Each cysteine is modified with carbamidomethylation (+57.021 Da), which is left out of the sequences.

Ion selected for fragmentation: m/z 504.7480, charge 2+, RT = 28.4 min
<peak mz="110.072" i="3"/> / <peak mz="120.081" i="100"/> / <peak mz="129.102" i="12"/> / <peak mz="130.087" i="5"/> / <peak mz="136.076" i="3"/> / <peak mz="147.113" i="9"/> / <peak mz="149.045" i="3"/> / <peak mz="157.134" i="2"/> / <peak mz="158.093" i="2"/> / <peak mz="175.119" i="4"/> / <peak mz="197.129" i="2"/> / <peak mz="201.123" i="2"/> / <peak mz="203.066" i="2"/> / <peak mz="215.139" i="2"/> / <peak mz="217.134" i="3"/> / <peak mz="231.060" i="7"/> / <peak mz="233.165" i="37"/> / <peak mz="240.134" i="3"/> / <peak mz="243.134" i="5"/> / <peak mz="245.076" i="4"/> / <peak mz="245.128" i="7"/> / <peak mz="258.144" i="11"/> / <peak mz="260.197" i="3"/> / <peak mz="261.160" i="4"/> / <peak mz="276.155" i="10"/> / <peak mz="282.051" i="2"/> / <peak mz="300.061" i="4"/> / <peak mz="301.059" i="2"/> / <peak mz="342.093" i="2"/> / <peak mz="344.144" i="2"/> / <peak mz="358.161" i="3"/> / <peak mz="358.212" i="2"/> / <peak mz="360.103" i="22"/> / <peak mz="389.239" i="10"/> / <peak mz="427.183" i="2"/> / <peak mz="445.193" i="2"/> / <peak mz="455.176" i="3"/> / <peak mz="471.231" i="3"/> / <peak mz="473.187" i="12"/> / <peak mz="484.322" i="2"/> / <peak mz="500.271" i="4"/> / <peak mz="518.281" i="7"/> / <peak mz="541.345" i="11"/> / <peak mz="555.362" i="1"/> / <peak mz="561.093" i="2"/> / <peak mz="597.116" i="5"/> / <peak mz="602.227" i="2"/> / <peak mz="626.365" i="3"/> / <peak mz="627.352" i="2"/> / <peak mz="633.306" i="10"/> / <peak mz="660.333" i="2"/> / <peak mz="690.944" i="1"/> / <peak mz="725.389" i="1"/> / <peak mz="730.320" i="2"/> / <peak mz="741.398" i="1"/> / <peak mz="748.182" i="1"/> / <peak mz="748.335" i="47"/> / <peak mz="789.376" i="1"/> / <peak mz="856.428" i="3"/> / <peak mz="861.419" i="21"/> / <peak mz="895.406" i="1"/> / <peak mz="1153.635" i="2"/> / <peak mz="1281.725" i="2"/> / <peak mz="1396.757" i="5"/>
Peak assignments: 147.113 y1 +K, 276.155 y2 +E, 389.239 y3 +L, 518.281 y4 +E, 633.306 y5 +D, 748.335 y6 +D, 861.419 y7 +L, 261.160 b2 +FL, 129.102 y1-H2O, 130.087 y1-NH3, 258.144 y2-H2O, 500.271 y4-H2O, 730.320 y6-H2O, 233.165 a2, 203.066 internal DD-CO, 215.139 internal EL-CO, 231.060 internal DD, 243.134 internal EL, 245.076 internal DE, 342.093 internal DDE-H2O, 344.144 internal LDD, 358.161 internal DEL, 360.103 internal DDE, 473.187 internal LDDE, 120.081 immonium F
Candidates, best first:
1. FLDDELEK: 0.99
Modified residues: none; Molecular formula: C45H69N9O17; Theoretical neutral mass: 1007.4811 Da; Error: +0.3 ppm; Bond coverage: 7 of 7; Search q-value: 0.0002

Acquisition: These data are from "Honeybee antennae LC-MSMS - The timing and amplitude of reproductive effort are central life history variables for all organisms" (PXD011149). The sample is from Apis mellifera. For digestion, trypsin was used. These spectra were measured on Q Exactive.